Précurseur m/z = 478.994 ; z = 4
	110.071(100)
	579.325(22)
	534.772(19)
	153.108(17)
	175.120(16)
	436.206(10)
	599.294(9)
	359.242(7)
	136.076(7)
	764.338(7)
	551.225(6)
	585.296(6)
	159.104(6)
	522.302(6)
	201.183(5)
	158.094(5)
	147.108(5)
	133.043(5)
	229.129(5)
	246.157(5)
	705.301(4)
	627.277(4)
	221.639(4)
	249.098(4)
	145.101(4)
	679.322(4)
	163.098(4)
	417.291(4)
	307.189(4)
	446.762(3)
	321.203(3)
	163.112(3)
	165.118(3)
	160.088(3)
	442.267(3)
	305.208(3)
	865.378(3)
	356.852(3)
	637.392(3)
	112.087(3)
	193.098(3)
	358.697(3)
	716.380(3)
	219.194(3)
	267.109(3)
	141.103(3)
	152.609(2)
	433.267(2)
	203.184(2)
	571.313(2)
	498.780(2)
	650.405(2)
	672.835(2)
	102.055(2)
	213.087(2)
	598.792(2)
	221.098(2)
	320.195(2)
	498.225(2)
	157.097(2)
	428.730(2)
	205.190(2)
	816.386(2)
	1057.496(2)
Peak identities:
imm(E)	102.055
imm(H)	110.071
imm(R-NH3)	112.087
imm(Y)	136.076
y1-NH3	158.094
y1	175.120
int PD	213.087
b1++	221.639
y2-NH3	229.129
y2	246.157
int EH-H2O	249.098
int EH	267.109
b6+++	356.852
y6++	358.697
y3	359.242
b4++	428.730
b1	442.267
y4	522.302
b6++	534.772
b2	571.313
y5	579.325
y10-NH3++	598.792
b7++	599.294
y6	716.380
y9	1057.496
Interpretation: [iTRAQ8plex]-HEERPDEHGYIAR (firm, 99%)
Molecular formula: C75[13C]7H125N26[15N]O26
Calculated mass: 1911.9494 Da
Share of listed intensity explained: 61%
Cleavages seen: 10 of 12

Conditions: The biological material was derived from Capra hircus. Recorded for this sample: strain: Anhui white goat; material: ovary; itraq mix: prepubertal and pubertal ovaries. Protease for the digest: trypsin. The mass spectrometer used for acquisition was Q Exactive HF.